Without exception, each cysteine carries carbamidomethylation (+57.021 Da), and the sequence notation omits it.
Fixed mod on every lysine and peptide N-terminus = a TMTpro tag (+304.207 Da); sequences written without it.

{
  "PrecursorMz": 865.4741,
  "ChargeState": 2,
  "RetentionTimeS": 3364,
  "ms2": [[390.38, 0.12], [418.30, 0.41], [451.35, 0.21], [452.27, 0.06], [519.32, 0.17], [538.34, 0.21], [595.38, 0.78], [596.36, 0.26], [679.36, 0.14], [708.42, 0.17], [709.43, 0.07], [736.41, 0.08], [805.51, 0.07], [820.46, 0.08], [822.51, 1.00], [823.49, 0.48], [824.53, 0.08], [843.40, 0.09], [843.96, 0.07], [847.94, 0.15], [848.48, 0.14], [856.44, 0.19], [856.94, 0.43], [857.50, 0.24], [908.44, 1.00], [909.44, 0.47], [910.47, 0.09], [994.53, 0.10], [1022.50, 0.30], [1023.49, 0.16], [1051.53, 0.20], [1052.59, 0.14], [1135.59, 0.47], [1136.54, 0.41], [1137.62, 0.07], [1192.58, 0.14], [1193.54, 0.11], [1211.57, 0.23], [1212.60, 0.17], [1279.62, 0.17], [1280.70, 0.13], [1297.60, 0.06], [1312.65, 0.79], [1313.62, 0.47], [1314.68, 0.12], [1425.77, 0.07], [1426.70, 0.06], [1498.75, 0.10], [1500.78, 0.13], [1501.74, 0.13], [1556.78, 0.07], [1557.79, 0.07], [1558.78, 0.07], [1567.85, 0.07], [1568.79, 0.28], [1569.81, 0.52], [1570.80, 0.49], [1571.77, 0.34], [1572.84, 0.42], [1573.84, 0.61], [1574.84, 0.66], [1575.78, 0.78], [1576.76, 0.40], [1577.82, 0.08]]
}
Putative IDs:
1) ITCGGDNIGSK 0.98
Chemical formula: C60[13C]14H126N16[15N]4O24S; Error: +0.6 ppm; Matched intensity: 60%; Bonds covered: 9 of 10; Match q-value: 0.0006; Residues the ladder does not order: G5-D6
Matched peaks:
a1	390.38
b1	418.30
y1	451.35
y1 iso1	452.27
b2	519.32
y2	538.34
y3	595.38
y3 iso1	596.36
b3	679.36
y4	708.42
y4 iso1	709.43
b4	736.41
y5-NH3	805.51
y5	822.51
y5 iso1	823.49
p-H2O++	856.94
b6	908.44
b6 iso1	909.44
y7	994.53
b7	1022.50
b7 iso1	1023.49
y8	1051.53
y8 iso1	1052.59
b8	1135.59
b8 iso1	1136.54
b9	1192.58
b9 iso1	1193.54
y9	1211.57
y9 iso1	1212.60
b10	1279.62
b10 iso1	1280.70
y10	1312.65
y10 iso1	1313.62

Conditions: Organism(s): Macaca mulatta. The peptides come from proteins digested with trypsin. For these measurements the instrument was Orbitrap Fusion. Expect fragment mass errors of up to 0.5 m/z.